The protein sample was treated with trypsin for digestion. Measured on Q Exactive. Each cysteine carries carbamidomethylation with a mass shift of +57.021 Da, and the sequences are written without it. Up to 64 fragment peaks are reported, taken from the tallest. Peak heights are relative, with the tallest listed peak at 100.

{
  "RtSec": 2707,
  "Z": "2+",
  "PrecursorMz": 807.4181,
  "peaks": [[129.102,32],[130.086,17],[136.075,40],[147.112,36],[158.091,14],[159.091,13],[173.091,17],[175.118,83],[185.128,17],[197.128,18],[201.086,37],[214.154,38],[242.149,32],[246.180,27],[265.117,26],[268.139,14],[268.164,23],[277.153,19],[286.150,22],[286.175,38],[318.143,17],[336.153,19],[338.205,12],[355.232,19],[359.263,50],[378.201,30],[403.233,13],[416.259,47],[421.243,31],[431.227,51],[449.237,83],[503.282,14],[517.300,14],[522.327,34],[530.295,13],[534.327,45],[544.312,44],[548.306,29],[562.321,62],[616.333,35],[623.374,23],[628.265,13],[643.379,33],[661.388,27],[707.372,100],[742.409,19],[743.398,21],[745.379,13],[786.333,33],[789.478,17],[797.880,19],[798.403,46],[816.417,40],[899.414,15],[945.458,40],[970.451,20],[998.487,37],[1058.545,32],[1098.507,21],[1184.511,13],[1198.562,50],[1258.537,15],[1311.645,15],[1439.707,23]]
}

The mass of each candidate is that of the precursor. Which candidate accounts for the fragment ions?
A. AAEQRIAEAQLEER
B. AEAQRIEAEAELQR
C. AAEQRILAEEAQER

Answer B: AEAQRIEAEAELQR. Matched b and y ions per candidate: 5 for A, 14 for B and 4 for C.

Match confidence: 99%
Peak identities:
707.37 y12^2
175.12 y1
1198.56 b11
416.26 y3
798.40 b7
816.42 y7
945.46 y8
201.09 b2
998.49 b9
616.33 y5
1058.55 y9
1439.71 b13
286.15 y2-NH3
173.09 a2
1311.65 b12
158.09 y1-NH3
745.38 y6